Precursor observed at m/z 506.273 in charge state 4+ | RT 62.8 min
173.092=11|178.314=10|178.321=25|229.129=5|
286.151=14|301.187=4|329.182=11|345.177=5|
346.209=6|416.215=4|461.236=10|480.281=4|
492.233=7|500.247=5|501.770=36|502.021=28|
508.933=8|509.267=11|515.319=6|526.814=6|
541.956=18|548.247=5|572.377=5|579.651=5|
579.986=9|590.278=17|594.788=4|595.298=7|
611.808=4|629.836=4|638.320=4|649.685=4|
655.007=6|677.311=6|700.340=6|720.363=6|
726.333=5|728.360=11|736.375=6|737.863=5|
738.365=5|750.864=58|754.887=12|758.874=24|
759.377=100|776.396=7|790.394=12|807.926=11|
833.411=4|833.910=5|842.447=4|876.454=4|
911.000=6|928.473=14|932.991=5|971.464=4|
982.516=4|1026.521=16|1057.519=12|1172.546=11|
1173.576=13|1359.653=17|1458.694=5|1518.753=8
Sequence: EGVIVRPVANYGMPNHLR
ID confidence: 90%
Monoisotopic mass: 2021.0629 Da
Bond coverage: 7 of 17
Fragment matches:
173.092=11 "unassigned"|178.314=10 "unassigned"|178.321=25 "unassigned"|229.129=5 "unassigned"|
286.151=14 "unassigned"|301.187=4 "unassigned"|329.182=11 "unassigned"|345.177=5 "unassigned"|
346.209=6 "unassigned"|416.215=4 "unassigned"|461.236=10 "unassigned"|480.281=4 "b5-H2O"|
492.233=7 "unassigned"|500.247=5 "unassigned"|501.770=36 "prec-H2O 4+"|502.021=28 "prec-NH3 4+"|
508.933=8 "y13 3+"|509.267=11 "y13 3+ M+1"|515.319=6 "c5"|526.814=6 "c10 2+"|
541.956=18 "y14 3+"|548.247=5 "unassigned"|572.377=5 "unassigned"|579.651=5 "y15 3+"|
579.986=9 "y15 3+ M+1"|590.278=17 "unassigned"|594.788=4 "unassigned"|595.298=7 "unassigned"|
611.808=4 "unassigned"|629.836=4 "unassigned"|638.320=4 "unassigned"|649.685=4 "unassigned"|
655.007=6 "unassigned"|677.311=6 "unassigned"|700.340=6 "unassigned"|720.363=6 "unassigned"|
726.333=5 "unassigned"|728.360=11 "unassigned"|736.375=6 "unassigned"|737.863=5 "unassigned"|
738.365=5 "unassigned"|750.864=58 "unassigned"|754.887=12 "z13 2+"|758.874=24 "unassigned"|
759.377=100 "unassigned"|776.396=7 "unassigned"|790.394=12 "unassigned"|807.926=11 "c15 2+"|
833.411=4 "unassigned"|833.910=5 "unassigned"|842.447=4 "unassigned"|876.454=4 "c16 2+"|
911.000=6 "unassigned"|928.473=14 "unassigned"|932.991=5 "c17 2+"|971.464=4 "z8"|
982.516=4 "unassigned"|1026.521=16 "unassigned"|1057.519=12 "unassigned"|1172.546=11 "unassigned"|
1173.576=13 "unassigned"|1359.653=17 "unassigned"|1458.694=5 "unassigned"|1518.753=8 "unassigned"

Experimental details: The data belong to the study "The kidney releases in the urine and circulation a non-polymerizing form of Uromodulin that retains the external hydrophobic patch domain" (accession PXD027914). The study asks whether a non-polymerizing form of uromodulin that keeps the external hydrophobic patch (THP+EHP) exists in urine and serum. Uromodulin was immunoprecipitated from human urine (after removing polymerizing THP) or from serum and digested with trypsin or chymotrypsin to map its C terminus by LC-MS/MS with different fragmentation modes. The sample: organism: Homo sapiens; method: Orbitrap Fusion Lumos, trypsin digest, EThcD. Cleaved with trypsin. Precursor fragmentation: EThcD.